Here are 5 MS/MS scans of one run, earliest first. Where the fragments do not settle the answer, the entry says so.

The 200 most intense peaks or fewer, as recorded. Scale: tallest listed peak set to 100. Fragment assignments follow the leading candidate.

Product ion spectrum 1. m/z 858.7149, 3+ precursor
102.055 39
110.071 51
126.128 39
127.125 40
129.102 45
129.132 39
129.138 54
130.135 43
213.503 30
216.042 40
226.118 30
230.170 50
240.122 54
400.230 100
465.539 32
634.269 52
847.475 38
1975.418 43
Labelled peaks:
* 400.230 = y4
* 634.269 = b3 +(+229.16)-DC(+57.02)E
* 847.475 = y9-H3PO4
* 226.118 = PGA internal
* 102.055 = imm E
* 216.042 = imm Y(ph)
* 230.170 = cleaved tag
* 126.128 = reporter ion
* 127.125 = reporter ion
* 129.132 = reporter ion
* 129.138 = reporter ion
* 130.135 = reporter ion
Ranked matches:
1) (+229.16)-DC(+57.02)EY(+79.97)QQISPGAAPLPAS(+79.97)PGAR 55%

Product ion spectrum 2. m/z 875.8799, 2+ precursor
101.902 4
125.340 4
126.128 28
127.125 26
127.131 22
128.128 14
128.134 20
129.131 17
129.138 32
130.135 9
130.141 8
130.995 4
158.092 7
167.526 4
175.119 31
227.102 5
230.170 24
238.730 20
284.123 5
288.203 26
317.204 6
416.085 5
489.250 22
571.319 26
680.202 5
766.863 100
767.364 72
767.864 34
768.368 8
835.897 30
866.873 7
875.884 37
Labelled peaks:
* 175.119 = y1 +R
* 288.203 = y2 +L
* 571.319 = y5 +GPE
* 317.204 = b1 +(+229.16)-S
* 489.250 = b3 +GD
* 158.092 = y1-NH3
* 866.873 = parent-H2O++
* 875.884 = parent++
* 284.123 = EGP internal
* 416.085 = GDY(+79.97) internal
* 230.170 = cleaved tag
* 126.128 = reporter ion
* 127.125 = reporter ion
* 127.131 = reporter ion
* 128.128 = reporter ion
* 128.134 = reporter ion
* 129.131 = reporter ion
* 129.138 = reporter ion
* 130.135 = reporter ion
* 130.141 = reporter ion
Ranked matches:
1) (+229.16)-SGDY(+79.97)STMEGPELR 60%
2) (+229.16)-SGDYS(+79.97)TMEGPELR 15%
3) (+229.16)-SGDYST(+79.97)MEGPELR 10%

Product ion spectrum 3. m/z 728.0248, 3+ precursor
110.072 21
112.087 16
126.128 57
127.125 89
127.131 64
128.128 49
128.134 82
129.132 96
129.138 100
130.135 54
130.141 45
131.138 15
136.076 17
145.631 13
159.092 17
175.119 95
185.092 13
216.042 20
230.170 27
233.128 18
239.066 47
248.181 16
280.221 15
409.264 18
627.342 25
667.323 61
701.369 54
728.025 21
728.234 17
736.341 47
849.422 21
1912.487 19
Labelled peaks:
* 175.119 = y1 +R
* 736.341 = y5
* 849.422 = y6 +L
* 409.264 = b3++ +(+229.16)-K(+229.16)TE
* 667.323 = b7++
* 728.025 = parent+++
* 112.087 = imm R-NH3
* 136.076 = imm Y
* 159.092 = imm W
* 216.042 = imm Y(ph)
* 230.170 = cleaved tag
* 126.128 = reporter ion
* 127.125 = reporter ion
* 127.131 = reporter ion
* 128.128 = reporter ion
* 128.134 = reporter ion
* 129.132 = reporter ion
* 129.138 = reporter ion
* 130.135 = reporter ion
* 130.141 = reporter ion
* 131.138 = reporter ion
Ranked matches:
1) (+229.16)-K(+229.16)TEGTY(+79.97)DLPYWDR 85%
2) (+229.16)-K(+229.16)TEGT(+79.97)YDLPYWDR 5%
Chemical formula: C91[13C]8H147N20[15N]2O31P
Matched intensity: 80%
Cleavages seen: 4 of 12

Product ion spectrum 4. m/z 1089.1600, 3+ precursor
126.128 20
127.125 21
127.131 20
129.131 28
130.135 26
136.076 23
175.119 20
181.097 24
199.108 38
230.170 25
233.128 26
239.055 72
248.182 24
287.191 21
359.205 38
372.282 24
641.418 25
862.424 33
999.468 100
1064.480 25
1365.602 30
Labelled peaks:
* 175.119 = y1 +R
* 359.205 = y3 +SP
* 862.424 = y8
* 1064.480 = y10 +SD
* 1365.602 = y13 +SVD
* 287.191 = b1 +(+229.16)-G
* 641.418 = b4 +IQL
* 999.468 = b6 +Y(+79.97)D
* 372.282 = a2
* 181.097 = TP-H2O internal
* 199.108 = TP internal
* 136.076 = imm Y
* 230.170 = cleaved tag
* 126.128 = reporter ion
* 127.125 = reporter ion
* 127.131 = reporter ion
* 129.131 = reporter ion
* 130.135 = reporter ion
Ranked matches:
1) (+229.16)-GIQLY(+79.97)DTPYEPEGQSVDSDSESTVSPR 85%
Chemical formula: C133[13C]4H211N33[15N]O56P
Matched intensity: 82%
Cleavages seen: 8 of 26

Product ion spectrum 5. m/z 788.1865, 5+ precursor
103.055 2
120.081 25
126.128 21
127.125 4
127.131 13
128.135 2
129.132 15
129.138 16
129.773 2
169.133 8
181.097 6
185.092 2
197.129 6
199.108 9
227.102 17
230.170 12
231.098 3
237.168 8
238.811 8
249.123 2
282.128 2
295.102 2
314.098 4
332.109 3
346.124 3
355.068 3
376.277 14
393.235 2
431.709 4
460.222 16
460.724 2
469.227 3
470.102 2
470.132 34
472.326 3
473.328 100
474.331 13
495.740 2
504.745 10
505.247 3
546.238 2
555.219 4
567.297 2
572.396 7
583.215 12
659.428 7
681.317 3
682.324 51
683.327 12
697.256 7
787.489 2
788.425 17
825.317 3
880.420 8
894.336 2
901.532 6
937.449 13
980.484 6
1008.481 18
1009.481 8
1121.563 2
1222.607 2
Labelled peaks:
* 376.277 = y1 +K(+229.16)
* 473.328 = y2 +P
* 237.168 = y2++
* 572.396 = y3 +V
* 659.428 = y4 +S
* 901.532 = y6 +NQ
* 393.235 = b1 +(+229.16)-Y
* 567.297 = b3 +SS
* 682.324 = b4 +D
* 880.420 = b6 +PT
* 937.449 = b7 +G
* 1008.481 = b8 +A
* 1121.563 = b9 +L
* 1222.607 = b10 +T
* 980.484 = a8
* 169.133 = PV-CO internal
* 181.097 = PT-H2O internal
* 197.129 = PV internal
* 199.108 = PT internal
* 227.102 = PE internal
* 231.098 = TE internal
* 249.123 = TF internal
* 314.098 = EDS-H2O internal
* 332.109 = EDS internal
* 346.124 = TED internal
* 470.132 = PEY(+79.97) internal
* 583.215 = PEY(+79.97)I internal
* 697.256 = PEY(+79.97)IN internal
* 825.317 = PEY(+79.97)INQ internal
* 120.081 = imm F
* 230.170 = cleaved tag
* 126.128 = reporter ion
* 127.125 = reporter ion
* 127.131 = reporter ion
* 128.135 = reporter ion
* 129.132 = reporter ion
* 129.138 = reporter ion
* 474.331 = y2 iso1
* 683.327 = b4 iso1
* 1009.481 = b8 iso1
Ranked matches:
1) (+229.16)-YSSDPTGALTEDSIDDTFLPVPEY(+79.97)INQSVPK(+229.16) 75%
2) (+229.16)-YSSDPTGALTEDS(+79.97)IDDTFLPVPEYINQSVPK(+229.16) 5%
3) (+229.16)-YSSDPTGALTEDSIDDT(+79.97)FLPVPEYINQSVPK(+229.16) 5%

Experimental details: Taxon: Homo sapiens. The study examines tyrosine kinase signaling networks downstream of HER2 inhibition in HER2-positive breast cancer cells, using a HER2-targeting DARPin, to look for a common adaptive response program. Phosphotyrosine peptides were enriched and quantified label-free by LC-MS. Sample details: material: epithelial cells; health: HER2-positive breast cancer; extract: phosphotyrosine immunoprecipitation and IMAC phosphopeptide enrichment. Proteins were cut into peptides with trypsin. Instrument used: Q Exactive. Fragmentation used: HCD.